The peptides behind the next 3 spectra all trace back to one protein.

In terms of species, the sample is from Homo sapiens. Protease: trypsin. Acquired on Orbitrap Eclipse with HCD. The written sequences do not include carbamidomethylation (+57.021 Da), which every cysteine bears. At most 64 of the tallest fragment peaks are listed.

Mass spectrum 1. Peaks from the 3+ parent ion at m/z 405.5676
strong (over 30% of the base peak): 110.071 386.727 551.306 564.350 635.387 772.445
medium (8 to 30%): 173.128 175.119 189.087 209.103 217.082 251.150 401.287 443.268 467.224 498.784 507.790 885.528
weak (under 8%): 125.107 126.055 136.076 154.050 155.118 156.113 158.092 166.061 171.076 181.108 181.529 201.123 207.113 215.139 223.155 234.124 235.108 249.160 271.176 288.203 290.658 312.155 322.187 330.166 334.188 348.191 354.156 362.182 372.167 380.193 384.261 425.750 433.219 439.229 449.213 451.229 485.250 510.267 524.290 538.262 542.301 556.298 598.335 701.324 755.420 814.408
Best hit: LSELHAYILR - high
Peak annotations: {"110.071": "imm H", "136.076": "imm Y", "158.092": "y1-NH3", "173.128": "a2", "175.119": "y1", "181.108": "int(HA-CO)", "189.087": "int(SE-CO)", "201.123": "b2", "207.113": "int(AY-CO)", "209.103": "int(HA)", "217.082": "int(SE)", "223.155": "int(LH-CO)", "235.108": "int(AY)", "251.150": "int(LH)", "271.176": "y2-NH3", "288.203": "y2", "290.658": "b5^2+", "312.155": "b3-H2O", "322.187": "int(LHA)", "330.166": "b3", "348.191": "int(AYI)", "362.182": "int(ELH-H2O)", "372.167": "int(HAY)", "380.193": "int(ELH)", "384.261": "y3-NH3", "386.727": "y6^2+", "401.287": "y3", "443.268": "y7^2+", "451.229": "int(ELHA)", "467.224": "int(SELH)", "485.250": "int(LHAY)", "498.784": "y8-H2O^2+", "507.790": "y8^2+", "542.301": "y9-H2O^2+", "551.306": "y9^2+", "564.350": "y4", "635.387": "y5", "755.420": "y6-NH3", "772.445": "y6", "814.408": "b7", "885.528": "y7"}

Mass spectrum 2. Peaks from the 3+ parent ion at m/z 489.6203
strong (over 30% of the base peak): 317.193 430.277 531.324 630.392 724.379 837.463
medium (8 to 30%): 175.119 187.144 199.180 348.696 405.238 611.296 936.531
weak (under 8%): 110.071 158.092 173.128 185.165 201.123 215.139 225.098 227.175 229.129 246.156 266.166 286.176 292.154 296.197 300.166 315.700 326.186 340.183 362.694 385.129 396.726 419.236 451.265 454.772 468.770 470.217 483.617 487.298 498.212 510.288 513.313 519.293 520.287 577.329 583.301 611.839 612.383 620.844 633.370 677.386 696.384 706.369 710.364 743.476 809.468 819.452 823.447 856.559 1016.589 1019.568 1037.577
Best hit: LLSHCLLVTLAAR - high
Peak annotations: {"110.071": "imm H", "158.092": "y1-NH3", "173.128": "int(LS-CO)", "175.119": "y1", "187.144": "int(TL-CO)", "199.180": "a2", "201.123": "int(LS)", "215.139": "int(TL)", "225.098": "int(SH)", "227.175": "b2", "229.129": "y2-NH3", "246.156": "y2", "266.166": "y5^2+", "286.176": "int(TLA)", "296.197": "b3-H2O", "300.166": "y3-NH3", "315.700": "y6^2+", "317.193": "y3", "362.694": "b6^2+", "385.129": "int(SHC)", "419.236": "b7^2+", "430.277": "y4", "451.265": "b4", "468.770": "b8^2+", "483.617": "parent-H2O^3+", "498.212": "int(LSHC)", "510.288": "b9-H2O^2+", "513.313": "y5-H2O", "519.293": "b9^2+", "531.324": "y5", "577.329": "y10^2+", "583.301": "a5", "611.296": "b5", "611.839": "y11-H2O^2+", "612.383": "y6-H2O", "620.844": "y11^2+", "630.392": "y6", "677.386": "y12^2+", "696.384": "a6", "706.369": "b6-H2O", "724.379": "b6", "743.476": "y7", "809.468": "a7", "819.452": "b7-H2O", "837.463": "b7", "856.559": "y8", "936.531": "b8", "1016.589": "y9", "1019.568": "b9-H2O", "1037.577": "b9"}

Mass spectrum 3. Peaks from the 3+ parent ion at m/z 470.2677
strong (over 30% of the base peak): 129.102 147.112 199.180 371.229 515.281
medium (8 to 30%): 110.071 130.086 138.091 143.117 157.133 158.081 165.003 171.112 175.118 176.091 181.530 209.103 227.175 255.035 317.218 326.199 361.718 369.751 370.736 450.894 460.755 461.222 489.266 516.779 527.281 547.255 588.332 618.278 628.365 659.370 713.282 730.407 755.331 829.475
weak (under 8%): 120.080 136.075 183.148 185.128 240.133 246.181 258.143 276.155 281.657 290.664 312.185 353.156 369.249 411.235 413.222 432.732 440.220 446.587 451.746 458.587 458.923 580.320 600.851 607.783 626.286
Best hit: AHGSKVVAAVGDAVK - high
Peak annotations: {"110.071": "imm H", "129.102": "y1-H2O", "130.086": "y1-NH3", "147.112": "y1", "209.103": "b2", "246.181": "y2", "281.657": "b6-H2O^2+", "290.664": "b6^2+", "317.218": "y3", "353.156": "b4", "411.235": "b9^2+", "446.587": "y14^3+", "489.266": "y5", "580.320": "b6", "588.332": "y6", "600.851": "y13^2+", "659.370": "y7", "730.407": "y8", "829.475": "y9"}

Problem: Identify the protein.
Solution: Hemoglobin subunit zeta (HBZ, P02008).

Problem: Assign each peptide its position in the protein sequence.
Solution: AHGSKVVAAVGDAVK (58-72), LSELHAYILR (84-93), LLSHCLLVTLAAR (101-113).

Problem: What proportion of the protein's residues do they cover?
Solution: 38 out of 142 residues (27%).